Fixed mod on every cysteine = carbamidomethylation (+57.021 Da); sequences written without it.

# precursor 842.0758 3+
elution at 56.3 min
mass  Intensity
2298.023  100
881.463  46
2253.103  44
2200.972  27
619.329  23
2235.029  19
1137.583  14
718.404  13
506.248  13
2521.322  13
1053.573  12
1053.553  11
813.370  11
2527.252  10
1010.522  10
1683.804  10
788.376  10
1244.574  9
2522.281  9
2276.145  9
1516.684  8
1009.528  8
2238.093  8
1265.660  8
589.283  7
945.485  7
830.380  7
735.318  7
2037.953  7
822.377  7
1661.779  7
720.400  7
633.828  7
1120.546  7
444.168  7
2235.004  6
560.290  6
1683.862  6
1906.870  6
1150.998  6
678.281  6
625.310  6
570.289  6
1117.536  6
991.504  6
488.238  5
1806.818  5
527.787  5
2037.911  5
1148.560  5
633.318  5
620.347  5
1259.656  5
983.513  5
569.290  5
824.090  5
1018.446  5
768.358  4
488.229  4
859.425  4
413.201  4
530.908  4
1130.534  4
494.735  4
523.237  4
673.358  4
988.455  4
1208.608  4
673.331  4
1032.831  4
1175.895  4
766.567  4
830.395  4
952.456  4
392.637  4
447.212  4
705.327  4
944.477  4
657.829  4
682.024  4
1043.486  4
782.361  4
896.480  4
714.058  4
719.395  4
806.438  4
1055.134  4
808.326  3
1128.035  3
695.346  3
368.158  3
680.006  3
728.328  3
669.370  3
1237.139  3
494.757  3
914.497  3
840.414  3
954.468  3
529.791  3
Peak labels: y(4) (506.248) | y(5) (619.329) | y(6) (718.404) | y(7) (881.463) | y(8) (1009.528) | y(9) (1137.583) | y(10) (1265.660) | y(10)(2+) (633.318) | y(19) (2253.103) | b(6) (569.290) | b(9) (944.477) | b(11) (1130.534) | b(16) (1806.818) | y(4)-H2O (488.238) | y(8)-H2O (991.504) | y(9)-NH3 (1120.546) | y(9)-H2O(2+) (560.290) | y(13)-NH3(2+) (782.361) | b(8)-H2O (813.370) | int PVTD (413.201) | int PVTDFL (673.358)
Candidate: N(deam)GVPVTDFLDAEQQQYVIEETK - strong, 90%
Formula: C111H170N26O41
Mass error: +1.5 ppm
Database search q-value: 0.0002
Order taken from the database: N1-V3, P4-T6, D7-L9, D10-A11, E19-K22

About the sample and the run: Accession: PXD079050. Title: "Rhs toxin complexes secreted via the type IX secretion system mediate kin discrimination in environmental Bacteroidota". Organism(s): Chryseobacterium nematophagum. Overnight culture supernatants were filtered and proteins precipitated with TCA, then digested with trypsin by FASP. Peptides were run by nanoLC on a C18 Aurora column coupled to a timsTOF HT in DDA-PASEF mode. Experimental condition: material: culture supernatant (secreted proteins); time: overnight culture; extract: TCA precipitation. Protease used: trypsin. The mass spectrometer was timsTOF HT.